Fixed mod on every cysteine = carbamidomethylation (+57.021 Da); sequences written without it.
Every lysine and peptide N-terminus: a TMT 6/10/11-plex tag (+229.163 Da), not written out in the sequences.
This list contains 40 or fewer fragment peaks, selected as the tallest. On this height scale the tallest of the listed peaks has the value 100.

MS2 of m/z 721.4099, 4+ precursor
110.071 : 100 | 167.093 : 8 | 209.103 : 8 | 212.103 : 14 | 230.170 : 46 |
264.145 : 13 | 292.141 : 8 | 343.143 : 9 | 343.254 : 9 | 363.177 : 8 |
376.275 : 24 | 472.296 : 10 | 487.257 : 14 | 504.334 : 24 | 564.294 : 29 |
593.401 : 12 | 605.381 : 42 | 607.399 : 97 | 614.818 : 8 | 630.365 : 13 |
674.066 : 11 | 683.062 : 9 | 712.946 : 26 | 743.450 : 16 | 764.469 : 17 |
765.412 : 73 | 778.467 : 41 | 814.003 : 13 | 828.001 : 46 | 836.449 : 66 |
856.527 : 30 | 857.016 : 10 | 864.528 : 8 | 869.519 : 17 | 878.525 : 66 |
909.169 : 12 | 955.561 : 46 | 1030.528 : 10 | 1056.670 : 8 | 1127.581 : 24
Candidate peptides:
1. LEGTLLKPNMVTPGHACTQK - secure, 99%
PTMs: only the fixed ones
Elemental formula: C118[13C]12H219N30[15N]3O35S2
Calculated monoisotopic mass: 2881.6126 Da
Precursor error: -0.7 ppm
Matched intensity: 89%
Peptide ends: one end was not made by the enzyme
Residues the ladder does not order: G3-T4, P8-N9
Interpreted peaks: 110.071 [imm(H)], 209.103 [internal-HA], 212.103 [internal-PN], 230.170 [cleaved tag], 292.141 [internal-PGH], 343.143 [internal-PNM], 343.254 [b1], 363.177 [internal-PGHA], 376.275 [y1], 472.296 [b2], 487.257 [y6++], 504.334 [y2], 564.294 [y8++], 605.381 [y3], 607.399 [b7++], 614.818 [y9++], 630.365 [b4], 683.062 [b15+++], 712.946 [b9++], 743.450 [b5], 765.412 [y4], 778.467 [b10++], 828.001 [b11++], 836.449 [y5], 856.527 [b6], 869.519 [b12-H2O++], 878.525 [b12++], 955.561 [b14++], 1030.528 [y7], 1127.581 [y8]

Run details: The sample analysed here came from Mus musculus. Sample details: strain: C57BL/6N; sex: male and female mixed in TMT set. Digestion: trypsin. The mass spectrometer used was Orbitrap Exploris 240, with HCD as the fragmentation method.